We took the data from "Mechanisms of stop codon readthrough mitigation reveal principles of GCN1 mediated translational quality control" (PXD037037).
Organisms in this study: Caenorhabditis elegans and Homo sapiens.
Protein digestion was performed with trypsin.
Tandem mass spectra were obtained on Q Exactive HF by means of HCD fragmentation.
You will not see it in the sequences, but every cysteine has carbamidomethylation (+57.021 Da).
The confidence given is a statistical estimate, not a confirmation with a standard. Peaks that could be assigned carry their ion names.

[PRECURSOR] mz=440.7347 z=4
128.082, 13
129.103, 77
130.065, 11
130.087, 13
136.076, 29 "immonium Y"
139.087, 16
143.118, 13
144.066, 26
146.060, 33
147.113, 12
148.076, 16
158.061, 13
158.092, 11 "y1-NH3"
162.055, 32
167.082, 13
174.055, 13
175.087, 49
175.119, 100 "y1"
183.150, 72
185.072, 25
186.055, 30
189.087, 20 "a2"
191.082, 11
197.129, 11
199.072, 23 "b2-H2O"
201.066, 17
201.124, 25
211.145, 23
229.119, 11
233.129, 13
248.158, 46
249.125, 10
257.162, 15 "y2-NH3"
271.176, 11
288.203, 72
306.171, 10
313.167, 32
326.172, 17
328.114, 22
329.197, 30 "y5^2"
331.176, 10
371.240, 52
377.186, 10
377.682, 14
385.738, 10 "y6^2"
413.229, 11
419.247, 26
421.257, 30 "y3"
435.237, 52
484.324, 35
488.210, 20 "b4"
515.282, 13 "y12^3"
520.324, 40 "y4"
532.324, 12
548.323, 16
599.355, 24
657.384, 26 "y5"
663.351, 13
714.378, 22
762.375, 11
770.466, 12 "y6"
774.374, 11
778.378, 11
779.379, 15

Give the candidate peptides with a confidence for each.
DTDRLPYEIHVFVR (99%)

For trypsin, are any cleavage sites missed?
1 missed, following R4.

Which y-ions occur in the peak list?
y1, y3, y4, y5, y6 and y12.

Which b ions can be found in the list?
b4.